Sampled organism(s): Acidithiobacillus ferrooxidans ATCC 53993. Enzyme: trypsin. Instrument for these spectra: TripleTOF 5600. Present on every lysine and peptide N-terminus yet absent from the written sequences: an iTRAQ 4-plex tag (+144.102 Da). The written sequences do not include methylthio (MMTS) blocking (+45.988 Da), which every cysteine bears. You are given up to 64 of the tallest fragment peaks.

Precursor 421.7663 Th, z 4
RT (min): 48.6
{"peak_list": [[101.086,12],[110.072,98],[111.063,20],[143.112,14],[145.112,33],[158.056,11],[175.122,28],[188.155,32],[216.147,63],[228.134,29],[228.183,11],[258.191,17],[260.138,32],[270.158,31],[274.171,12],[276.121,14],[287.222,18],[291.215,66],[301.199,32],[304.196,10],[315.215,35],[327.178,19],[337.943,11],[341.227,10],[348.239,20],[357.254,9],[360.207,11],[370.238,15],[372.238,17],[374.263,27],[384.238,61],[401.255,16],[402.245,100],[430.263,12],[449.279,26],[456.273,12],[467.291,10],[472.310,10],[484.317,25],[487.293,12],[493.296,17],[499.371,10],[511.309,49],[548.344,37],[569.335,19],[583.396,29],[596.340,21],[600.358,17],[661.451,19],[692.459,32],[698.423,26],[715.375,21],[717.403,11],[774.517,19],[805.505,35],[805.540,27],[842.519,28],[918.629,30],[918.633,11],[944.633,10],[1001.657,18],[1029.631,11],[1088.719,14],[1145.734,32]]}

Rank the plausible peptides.
AVSHGGILIKEK (confident)

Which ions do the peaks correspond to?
{"291.215": "y1", "692.459": "y3", "805.540": "y4", "918.629": "y5", "1088.719": "y7", "1145.734": "y8", "216.147": "b1", "315.215": "b2", "402.245": "b3", "270.158": "b4++", "327.178": "b6++", "384.238": "b3-H2O", "188.155": "a1", "287.222": "a2", "228.134": "internal GGI", "499.371": "internal LIK", "110.072": "imm(H)"}

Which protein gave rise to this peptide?
VOC family protein (DN052_00250, A0A2W1K4H6), residues 96 to 107.

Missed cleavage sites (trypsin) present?
After K10; 1 in total.

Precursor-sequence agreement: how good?
Since the calculated m/z is 421.7675, the error works out to -2.8 ppm.

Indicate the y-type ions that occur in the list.
y1, y3, y4, y5, y7 and y8.